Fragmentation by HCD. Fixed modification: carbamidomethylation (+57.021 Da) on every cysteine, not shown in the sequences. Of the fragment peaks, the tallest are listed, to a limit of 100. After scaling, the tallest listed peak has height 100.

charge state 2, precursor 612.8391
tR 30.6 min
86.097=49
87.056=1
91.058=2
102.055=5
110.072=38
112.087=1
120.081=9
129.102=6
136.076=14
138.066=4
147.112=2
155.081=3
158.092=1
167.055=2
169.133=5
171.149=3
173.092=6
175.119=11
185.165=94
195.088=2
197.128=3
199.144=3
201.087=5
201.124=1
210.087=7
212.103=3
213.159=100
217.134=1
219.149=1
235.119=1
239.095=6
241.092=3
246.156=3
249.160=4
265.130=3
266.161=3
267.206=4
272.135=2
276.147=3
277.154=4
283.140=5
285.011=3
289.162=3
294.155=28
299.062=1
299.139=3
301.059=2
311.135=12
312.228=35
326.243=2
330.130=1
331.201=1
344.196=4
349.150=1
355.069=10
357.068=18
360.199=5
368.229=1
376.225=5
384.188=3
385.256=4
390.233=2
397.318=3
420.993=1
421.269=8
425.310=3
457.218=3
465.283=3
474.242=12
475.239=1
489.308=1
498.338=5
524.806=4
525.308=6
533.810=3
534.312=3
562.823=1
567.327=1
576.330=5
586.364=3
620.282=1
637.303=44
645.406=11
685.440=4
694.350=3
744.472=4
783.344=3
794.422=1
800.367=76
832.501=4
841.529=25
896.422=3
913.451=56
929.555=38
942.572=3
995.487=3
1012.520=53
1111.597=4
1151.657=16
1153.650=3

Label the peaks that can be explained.
213.159 -> b2, 185.165 -> a2, 800.367 -> y6, 913.451 -> y7, 1012.520 -> y8, 86.097 -> Imm-L/I, 637.303 -> y5, 312.228 -> b3, 136.076 -> Imm-Y, 474.242 -> y4, 175.119 -> y1, 360.199 -> y3, 376.225 -> internal VLY, 277.154 -> internal LY, 1111.597 -> y9, 249.160 -> internal LY-CO, 425.310 -> b4, 995.487 -> y8-NH3, 896.422 -> y7-NH3, 289.162 -> y2, 397.318 -> a4, 171.149 -> internal VV-CO, 783.344 -> y6-NH3, 457.218 -> y4-NH3, 199.144 -> internal VV, 272.135 -> y2-NH3, 87.056 -> Imm-N, 620.282 -> y5-NH3, 349.150 -> internal YNA, 158.092 -> y1-NH3, 112.087 -> Imm-R-NH3

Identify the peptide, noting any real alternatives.
1. LVVLYYNANR, 99%